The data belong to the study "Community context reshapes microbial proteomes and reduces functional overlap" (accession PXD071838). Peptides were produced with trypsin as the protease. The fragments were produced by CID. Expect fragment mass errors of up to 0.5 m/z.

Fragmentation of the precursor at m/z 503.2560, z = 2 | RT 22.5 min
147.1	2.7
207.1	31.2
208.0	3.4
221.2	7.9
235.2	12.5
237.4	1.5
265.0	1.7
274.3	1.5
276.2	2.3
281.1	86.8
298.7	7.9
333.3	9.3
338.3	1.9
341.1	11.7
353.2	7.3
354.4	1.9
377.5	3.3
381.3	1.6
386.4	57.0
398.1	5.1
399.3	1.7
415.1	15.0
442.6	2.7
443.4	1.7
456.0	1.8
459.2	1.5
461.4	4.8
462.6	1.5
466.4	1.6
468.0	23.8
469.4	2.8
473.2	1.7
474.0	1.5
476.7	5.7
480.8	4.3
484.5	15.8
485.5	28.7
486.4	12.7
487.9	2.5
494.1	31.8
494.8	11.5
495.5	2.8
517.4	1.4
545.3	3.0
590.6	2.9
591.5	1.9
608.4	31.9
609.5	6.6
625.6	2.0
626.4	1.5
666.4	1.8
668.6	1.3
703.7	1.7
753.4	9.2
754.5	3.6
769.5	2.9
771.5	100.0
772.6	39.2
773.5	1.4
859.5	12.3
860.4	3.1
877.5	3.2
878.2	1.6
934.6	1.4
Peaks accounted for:
m/z 147.1: y_1
m/z 276.2: y_2
m/z 333.3: y_3
m/z 461.4: y_4
m/z 608.4: y_5
m/z 771.5: y_6
m/z 386.4: y_6^2+
m/z 468.0: y_7^2+
m/z 235.2: b_2
m/z 398.1: b_3
m/z 545.3: b_4
m/z 859.5: b_7
m/z 753.4: y_6-18
m/z 207.1: a_2
m/z 494.1: precursor-18^2+
m/z 609.5: y_5 13C
m/z 772.6: y_6 13C
m/z 860.4: b_7 13C
Best candidate: AYYFKGEK, 99%
Modified residues: none
Precursor error: +0.7 ppm
Share of listed intensity explained: 58%
Bond coverage: 7 of 7
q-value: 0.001
Taxon: Butyrivibrio fibrisolvens
Neutral mass: 1004.497 Da